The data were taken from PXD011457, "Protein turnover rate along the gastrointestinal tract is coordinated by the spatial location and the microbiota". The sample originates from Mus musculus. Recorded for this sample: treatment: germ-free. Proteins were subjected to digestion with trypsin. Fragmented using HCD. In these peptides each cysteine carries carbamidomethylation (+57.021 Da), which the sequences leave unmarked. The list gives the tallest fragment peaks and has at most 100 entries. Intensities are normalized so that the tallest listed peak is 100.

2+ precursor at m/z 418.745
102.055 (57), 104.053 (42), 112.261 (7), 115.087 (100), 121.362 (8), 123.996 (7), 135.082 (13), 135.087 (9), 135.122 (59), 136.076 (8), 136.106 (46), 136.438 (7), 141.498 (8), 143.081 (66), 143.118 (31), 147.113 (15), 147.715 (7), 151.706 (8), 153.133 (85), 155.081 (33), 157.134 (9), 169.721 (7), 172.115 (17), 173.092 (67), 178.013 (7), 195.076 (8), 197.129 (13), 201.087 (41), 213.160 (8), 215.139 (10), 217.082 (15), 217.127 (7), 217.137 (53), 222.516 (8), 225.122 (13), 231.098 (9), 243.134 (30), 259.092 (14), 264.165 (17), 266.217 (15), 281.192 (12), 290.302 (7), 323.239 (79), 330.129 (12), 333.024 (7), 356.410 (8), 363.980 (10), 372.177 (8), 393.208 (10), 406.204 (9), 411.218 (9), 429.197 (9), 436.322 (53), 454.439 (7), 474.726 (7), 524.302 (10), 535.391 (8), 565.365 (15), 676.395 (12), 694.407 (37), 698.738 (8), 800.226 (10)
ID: AAEEIGIK[+6.0201]
Assignment confidence: 0.99
Alternative assignments: none found
Intensity explained: 49%; Protein: C-1-tetrahydrofolate synthase, cytoplasmic (Mthfd1, Q922D8); Taxon: Mus musculus
Annotation: 153.133 -> y1, 266.217 -> y2, 323.239 -> y3, 436.322 -> y4, 565.365 -> y5, 694.407 -> y6, 143.081 -> b2, 135.122 -> y1-H2O, 136.106 -> y1-NH3, 676.395 -> y6-H2O, 115.087 -> a2, 330.129 -> internal AEE, 372.177 -> internal EEI, 429.197 -> internal EEIG, 102.055 -> immonium E